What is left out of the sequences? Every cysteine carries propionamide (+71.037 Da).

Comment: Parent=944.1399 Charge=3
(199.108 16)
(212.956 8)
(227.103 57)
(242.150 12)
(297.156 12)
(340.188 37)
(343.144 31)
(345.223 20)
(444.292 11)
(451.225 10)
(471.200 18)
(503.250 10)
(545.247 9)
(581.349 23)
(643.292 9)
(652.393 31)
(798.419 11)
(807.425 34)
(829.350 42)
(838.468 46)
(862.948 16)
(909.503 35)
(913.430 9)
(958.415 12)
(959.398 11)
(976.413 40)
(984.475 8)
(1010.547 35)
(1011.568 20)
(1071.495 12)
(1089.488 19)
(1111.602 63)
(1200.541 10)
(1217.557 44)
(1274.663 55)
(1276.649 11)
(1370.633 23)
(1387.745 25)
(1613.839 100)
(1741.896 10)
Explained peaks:
345.223 → y3 +AVR
444.292 → y4 +V
581.349 → y5 +H
652.393 → y6 +A
838.468 → y7 +W
909.503 → y8 +A
1010.547 → y9 +T
1111.602 → y10 +T
1274.663 → y11 +Y
1387.745 → y12 +L
1613.839 → y14 +PE
807.425 → y14++
1741.896 → y15 +Q
343.144 → b3 +CPA
471.200 → b4 +Q
643.292 → b6 +TA
829.350 → b8 +AD
976.413 → b9 +F
1217.557 → b11 +LQ
798.419 → y14-H2O++
862.948 → y15-NH3++
958.415 → b9-H2O
959.398 → b9-NH3
1071.495 → b10-H2O
1200.541 → b11-NH3
199.108 → int PE-CO
227.103 → int PE
242.150 → int LQ
297.156 → int PAQ
340.188 → int PEL
503.250 → int PELY
Top candidate: CPAQTAADFLQPELYTTAWAHVAVR (0.95); or PCAQTAADFLQPELYTTAWAHVAVR (0.05)
The peaks leave doubt about the order of one residue pair.
PTMs: only the fixed ones; Formula: C128H192N34O37S; Theoretical neutral mass: 2829.3908 Da; Precursor mass error: +2.5 ppm; Share of listed intensity explained: 88%; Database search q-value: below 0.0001; Order not shown by the fragments: C1-A3, T5-A6, A7-D8, P12-E13, A23-R25

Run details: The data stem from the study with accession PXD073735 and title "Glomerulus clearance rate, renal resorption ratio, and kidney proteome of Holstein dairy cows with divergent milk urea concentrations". Sample from Bos taurus. The sample: strain: German Holstein; material: kidney cortex and medulla; medium: total mixed ration, 15% crude protein. Proteins were digested with trypsin. The mass spectrometer was Q Exactive HF.